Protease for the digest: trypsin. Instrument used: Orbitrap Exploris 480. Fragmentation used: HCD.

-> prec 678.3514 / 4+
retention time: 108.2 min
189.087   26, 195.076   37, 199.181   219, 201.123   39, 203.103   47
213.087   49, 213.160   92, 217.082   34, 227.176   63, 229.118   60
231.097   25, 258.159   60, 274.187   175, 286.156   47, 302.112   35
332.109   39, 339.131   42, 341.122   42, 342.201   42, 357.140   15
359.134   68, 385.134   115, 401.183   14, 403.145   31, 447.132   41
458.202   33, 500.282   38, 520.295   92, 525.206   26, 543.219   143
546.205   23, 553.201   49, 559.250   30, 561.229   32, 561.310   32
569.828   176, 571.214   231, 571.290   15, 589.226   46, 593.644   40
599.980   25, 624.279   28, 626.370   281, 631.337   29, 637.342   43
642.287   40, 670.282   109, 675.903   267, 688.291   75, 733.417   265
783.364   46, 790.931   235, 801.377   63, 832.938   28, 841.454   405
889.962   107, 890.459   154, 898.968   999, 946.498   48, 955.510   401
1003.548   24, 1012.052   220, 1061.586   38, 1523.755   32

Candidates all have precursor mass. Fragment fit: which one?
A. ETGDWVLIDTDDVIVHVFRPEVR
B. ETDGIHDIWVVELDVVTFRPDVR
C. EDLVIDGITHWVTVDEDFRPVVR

(A)
Matched b and y ions: 20 for A, 3 for B and 1 for C.

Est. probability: 0.99
Matched peaks:
189.087,internal DT-CO
199.181,internal LI-CO
201.123,internal ID-CO
203.103,a2
213.087,b2-H2O
213.160,internal VL
217.082,internal DT
227.176,internal LI
229.118,internal ID
231.097,b2
258.159,internal WV-CO
274.187,y2
286.156,internal WV
302.112,internal DW
332.109,internal DTD
342.201,internal LID
359.134,internal GDW
385.134,b4-H2O
401.183,internal DWV
403.145,b4
458.202,internal GDWV
500.282,y4
520.295,y8²⁺
561.229,a5
561.310,y14³⁺
569.828,y9²⁺
571.214,b5-H2O
589.226,b5
626.370,y10²⁺
637.342,y16³⁺
670.282,b6-H2O
675.903,y11²⁺
688.291,b6
733.417,y12²⁺
783.364,b7-H2O
790.931,y13²⁺
801.377,b7
832.938,y14-NH3²⁺
841.454,y14²⁺
889.962,y15-H2O²⁺
890.459,y15-NH3²⁺
898.968,y15²⁺
946.498,y16-H2O²⁺
955.510,y16²⁺
1003.548,y17-NH3²⁺
1012.052,y17²⁺
1061.586,y18²⁺